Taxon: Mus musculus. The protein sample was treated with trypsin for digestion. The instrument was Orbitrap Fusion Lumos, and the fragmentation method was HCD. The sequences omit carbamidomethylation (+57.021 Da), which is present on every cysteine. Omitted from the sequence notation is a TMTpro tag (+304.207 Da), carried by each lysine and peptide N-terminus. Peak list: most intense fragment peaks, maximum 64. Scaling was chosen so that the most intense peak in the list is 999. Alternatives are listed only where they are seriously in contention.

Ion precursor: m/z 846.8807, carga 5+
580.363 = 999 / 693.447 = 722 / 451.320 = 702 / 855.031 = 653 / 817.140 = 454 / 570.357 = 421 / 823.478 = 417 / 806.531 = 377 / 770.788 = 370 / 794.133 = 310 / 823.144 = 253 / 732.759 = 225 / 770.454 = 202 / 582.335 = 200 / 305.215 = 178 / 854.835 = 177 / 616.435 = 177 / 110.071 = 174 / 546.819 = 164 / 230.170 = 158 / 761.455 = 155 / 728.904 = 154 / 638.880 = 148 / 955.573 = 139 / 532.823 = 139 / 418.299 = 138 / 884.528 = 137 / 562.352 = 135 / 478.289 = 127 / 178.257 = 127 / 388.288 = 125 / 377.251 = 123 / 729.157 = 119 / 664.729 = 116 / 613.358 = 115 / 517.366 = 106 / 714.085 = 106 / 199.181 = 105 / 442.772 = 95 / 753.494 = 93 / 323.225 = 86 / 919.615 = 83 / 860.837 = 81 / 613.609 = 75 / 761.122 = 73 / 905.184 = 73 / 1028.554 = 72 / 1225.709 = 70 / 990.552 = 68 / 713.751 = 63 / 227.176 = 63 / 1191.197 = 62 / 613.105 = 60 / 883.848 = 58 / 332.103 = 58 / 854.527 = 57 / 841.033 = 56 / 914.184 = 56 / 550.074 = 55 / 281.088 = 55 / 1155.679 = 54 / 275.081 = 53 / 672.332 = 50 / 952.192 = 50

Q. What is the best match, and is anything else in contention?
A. IVVHMAHALKPGEFGLASICNGGGGASALLIEK
Est. probability: 99%
Lower-ranked matches: -

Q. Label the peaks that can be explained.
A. y2 (580.363) | y3 (693.447) | y1 (451.320) | b10^2 (855.031) | b10^3 (570.357) | b18^3 M+1 (823.478) | y4 (806.531) | b16^3 M+1 (770.788) | b17^3 (794.133) | b18^3 (823.144) | b15^3 (732.759) | b16^3 (770.454) | b8^2 (582.335) | intact tag (305.215) | b3 (616.435) | immonium H (110.071) | b7^2 (546.819) | b9^2 (638.880) | b6 (955.573) | b1 (418.299) | b5 (884.528) | y2-H2O (562.352) | b6^2 (478.289) | b4^2 (377.251) | b13^3 (664.729) | b2 (517.366) | b14^3 M+1 (714.085) | LL-CO internal (199.181) | b5^2 (442.772) | b4 (753.494) | y5 (919.615) | b19^3 (860.837) | b14^3 (713.751) | LL internal (227.176) | CNG internal (332.103) | b20^3 (914.184) | CN internal (275.081) | b21^3 (952.192)

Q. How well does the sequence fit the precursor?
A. The computed m/z is 846.8800; the error is therefore +0.8 ppm.

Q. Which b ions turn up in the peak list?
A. b1, b2, b3, b4, b5, b6, b7, b8, b9, b10, b13, b14, b15, b16, b17, b18, b19, b20 and b21.

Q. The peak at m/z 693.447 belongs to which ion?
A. m/z 693.447: y3, the last 3 residues (IEK), charge 1+.

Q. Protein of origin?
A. Acetyl-CoA acetyltransferase, mitochondrial (Acat1, Q8QZT1), residues 391 to 423.